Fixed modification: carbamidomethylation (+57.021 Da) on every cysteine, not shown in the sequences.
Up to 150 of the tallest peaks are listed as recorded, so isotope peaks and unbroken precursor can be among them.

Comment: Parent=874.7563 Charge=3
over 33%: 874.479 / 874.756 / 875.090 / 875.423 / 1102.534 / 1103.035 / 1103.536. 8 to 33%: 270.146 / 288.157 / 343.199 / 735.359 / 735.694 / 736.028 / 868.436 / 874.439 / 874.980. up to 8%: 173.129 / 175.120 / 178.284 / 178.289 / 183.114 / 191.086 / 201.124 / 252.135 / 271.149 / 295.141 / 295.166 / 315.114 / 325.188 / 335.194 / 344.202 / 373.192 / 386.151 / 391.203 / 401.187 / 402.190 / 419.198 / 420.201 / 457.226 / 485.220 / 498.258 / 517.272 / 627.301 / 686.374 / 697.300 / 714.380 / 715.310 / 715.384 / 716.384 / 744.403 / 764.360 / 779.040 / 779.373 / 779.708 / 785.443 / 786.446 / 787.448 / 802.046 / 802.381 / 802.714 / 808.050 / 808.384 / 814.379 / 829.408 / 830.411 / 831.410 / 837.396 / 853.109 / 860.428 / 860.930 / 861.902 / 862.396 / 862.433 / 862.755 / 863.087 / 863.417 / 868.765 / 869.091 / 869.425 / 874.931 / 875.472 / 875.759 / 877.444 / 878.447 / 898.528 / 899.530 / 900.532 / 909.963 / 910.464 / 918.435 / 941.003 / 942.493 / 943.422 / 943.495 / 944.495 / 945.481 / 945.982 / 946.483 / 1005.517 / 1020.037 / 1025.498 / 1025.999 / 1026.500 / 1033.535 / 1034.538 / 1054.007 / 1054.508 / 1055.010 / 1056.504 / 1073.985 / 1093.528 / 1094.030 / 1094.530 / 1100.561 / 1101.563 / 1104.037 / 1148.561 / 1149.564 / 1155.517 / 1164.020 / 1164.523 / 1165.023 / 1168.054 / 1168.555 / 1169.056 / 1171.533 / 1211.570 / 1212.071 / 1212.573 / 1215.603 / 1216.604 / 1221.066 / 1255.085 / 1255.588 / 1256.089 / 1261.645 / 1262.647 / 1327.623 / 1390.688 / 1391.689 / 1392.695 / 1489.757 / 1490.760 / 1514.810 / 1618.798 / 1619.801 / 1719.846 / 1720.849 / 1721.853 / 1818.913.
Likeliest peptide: LSSMPGCAVTEVEIDGVLHEYSTK - 99%
Formula: C112H180N28O40S2
Error: +4.5 ppm
Cleavages seen: 20 of 23
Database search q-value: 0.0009
Specificity: one end was not made by the enzyme
Peaks accounted for: 335.194 y3, 498.258 y4, 627.301 y5, 764.360 y6, 877.444 y7, 1033.535 y9, 517.272 y9^2, 1148.561 y10, 1261.645 y11, 1390.688 y12, 1489.757 y13, 1618.798 y14, 1719.846 y15, 860.428 y15^2, 1818.913 y16, 909.963 y16^2, 945.481 y17^2, 1025.498 y18^2, 1054.007 y19^2, 1102.534 y20^2, 1168.054 y21^2, 779.040 y21^3, 1211.570 y22^2, 808.050 y22^3, 1255.085 y23^2, 201.124 b2, 288.157 b3, 419.198 b4, 1093.528 y20-18^2, 183.114 b2-18, 270.146 b3-18, 401.187 b4-18, 173.129 a2, 391.203 a4, 874.756 precursor^3, 315.114 internal-PGC, 386.151 internal-PGCA, 485.220 internal-PGCAV, 271.149 b3-18 M+1, 402.190 b4-18 M+1, 420.201 b4 M+1, 779.373 y21^3 M+1, 779.708 y21^3 M+2, 808.384 y22^3 M+1, 860.930 y15^2 M+1, 875.090 precursor^3 M+1, 875.423 precursor^3 M+2, 875.759 precursor^3 M+3, 878.447 y7 M+1, 910.464 y16^2 M+1, 945.982 y17^2 M+1, 946.483 y17^2 M+2, 1025.999 y18^2 M+1, 1026.500 y18^2 M+2, 1034.538 y9 M+1, 1054.508 y19^2 M+1, 1055.010 y19^2 M+2, 1094.030 y20-18^2 M+1, 1094.530 y20-18^2 M+2, 1103.035 y20^2 M+1, 1103.536 y20^2 M+2, 1104.037 y20^2 M+3, 1149.564 y10 M+1, 1168.555 y21^2 M+1, 1169.056 y21^2 M+2, 1212.071 y22^2 M+1, 1212.573 y22^2 M+2, 1255.588 y23^2 M+1, 1256.089 y23^2 M+2, 1262.647 y11 M+1, 1391.689 y12 M+1, 1392.695 y12 M+2, 1490.760 y13 M+1, 1619.801 y14 M+1, 1720.849 y15 M+1, 1721.853 y15 M+2

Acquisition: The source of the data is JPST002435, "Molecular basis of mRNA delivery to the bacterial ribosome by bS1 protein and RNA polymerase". Species of origin: Escherichia coli. Experimental condition: fraction: peptide SEC fraction 8. For digestion, trypsin was used. MS instrument: Orbitrap Fusion Lumos | fragmentation: HCD.